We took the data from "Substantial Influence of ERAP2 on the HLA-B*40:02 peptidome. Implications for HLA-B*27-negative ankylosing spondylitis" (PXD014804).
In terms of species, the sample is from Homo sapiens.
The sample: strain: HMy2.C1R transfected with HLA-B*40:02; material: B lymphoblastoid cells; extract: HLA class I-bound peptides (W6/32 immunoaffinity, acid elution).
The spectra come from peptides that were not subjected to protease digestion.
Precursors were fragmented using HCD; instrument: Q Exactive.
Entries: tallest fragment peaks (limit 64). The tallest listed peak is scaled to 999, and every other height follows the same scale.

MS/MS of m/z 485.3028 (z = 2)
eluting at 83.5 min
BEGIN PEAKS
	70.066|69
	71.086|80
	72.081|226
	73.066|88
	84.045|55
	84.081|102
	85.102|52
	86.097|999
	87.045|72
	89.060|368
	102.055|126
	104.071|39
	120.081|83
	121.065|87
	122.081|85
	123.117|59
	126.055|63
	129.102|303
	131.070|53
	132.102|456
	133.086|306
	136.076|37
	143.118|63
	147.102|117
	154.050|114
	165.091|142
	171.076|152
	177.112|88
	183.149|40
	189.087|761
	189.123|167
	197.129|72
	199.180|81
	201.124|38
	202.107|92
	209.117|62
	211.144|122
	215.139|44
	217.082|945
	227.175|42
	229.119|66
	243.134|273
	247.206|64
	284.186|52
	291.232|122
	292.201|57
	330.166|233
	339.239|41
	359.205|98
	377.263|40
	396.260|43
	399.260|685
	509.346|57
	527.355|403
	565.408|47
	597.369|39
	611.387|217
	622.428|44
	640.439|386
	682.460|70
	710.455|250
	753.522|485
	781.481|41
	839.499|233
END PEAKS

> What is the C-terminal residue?
Leucine or isoleucine (L/I).

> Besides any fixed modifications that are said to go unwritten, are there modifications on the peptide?
The answer is no.

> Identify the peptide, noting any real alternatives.
1. SELLKPLGL - 0.99

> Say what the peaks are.
ion	m/z
imm(L/I)	86.097
b2	217.082
a2	189.087
y4	399.260
y7	753.522
y1	132.102
y5	527.355
y6	640.439
internal EL	243.134
b3	330.166
y2	189.123
imm(E)	102.055
internal PL	211.144
imm(K-NH3)	84.081
internal LL-CO	199.180
imm(P)	70.066
imm(E-H2O)	84.045
internal EL-CO	215.139
internal KPLG	396.260
internal LL	227.175
internal LKP	339.239
b7	781.481
internal PL-CO	183.149
y7²⁺	377.263